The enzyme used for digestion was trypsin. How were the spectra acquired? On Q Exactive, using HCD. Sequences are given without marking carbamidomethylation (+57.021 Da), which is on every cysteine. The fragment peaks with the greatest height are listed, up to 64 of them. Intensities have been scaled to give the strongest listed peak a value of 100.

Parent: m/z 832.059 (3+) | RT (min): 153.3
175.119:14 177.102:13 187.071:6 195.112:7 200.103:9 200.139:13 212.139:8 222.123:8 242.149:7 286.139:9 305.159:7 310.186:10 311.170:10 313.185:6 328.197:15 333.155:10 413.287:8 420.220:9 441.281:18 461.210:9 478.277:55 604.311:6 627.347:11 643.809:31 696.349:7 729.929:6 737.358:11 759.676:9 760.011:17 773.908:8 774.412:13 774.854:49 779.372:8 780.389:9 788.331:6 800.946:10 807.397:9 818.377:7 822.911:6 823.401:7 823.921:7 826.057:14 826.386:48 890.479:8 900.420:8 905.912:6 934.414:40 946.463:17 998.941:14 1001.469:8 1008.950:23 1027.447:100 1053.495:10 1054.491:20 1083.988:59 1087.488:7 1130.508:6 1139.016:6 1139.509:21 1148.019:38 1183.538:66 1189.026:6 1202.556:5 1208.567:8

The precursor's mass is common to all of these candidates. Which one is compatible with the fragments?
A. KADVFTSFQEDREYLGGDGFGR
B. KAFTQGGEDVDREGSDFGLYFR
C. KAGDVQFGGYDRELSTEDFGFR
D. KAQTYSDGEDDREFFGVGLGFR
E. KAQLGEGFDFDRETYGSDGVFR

E; KAQLGEGFDFDRETYGSDGVFR. b and y ion matches: 5 for A, 5 for B, 4 for C, 6 for D and 22 for E.

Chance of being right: 0.99
Peak labels:
175.119,y1
187.071,int. GE
200.103,int. AQ
200.139,b2
212.139,b4-H2O 2+
242.149,int. QL
305.159,y2-NH3
310.186,b3-H2O
311.170,b3-NH3
313.185,int. AQL
328.197,b3
413.287,a4
441.281,b4
478.277,y4
627.347,b6
643.809,y11 2+
737.358,y7
774.854,y13 2+
826.057,prec-H2O 3+
826.386,prec-NH3 3+
900.420,y8
905.912,y15 2+
934.414,y16 2+
946.463,b9
998.941,y17 2+
1001.469,y9
1008.950,b18 2+
1027.447,y18 2+
1083.988,y19 2+
1130.508,y10
1139.016,y20-H2O 2+
1139.509,y20-NH3 2+
1148.019,y20 2+
1183.538,y21 2+
1208.567,b11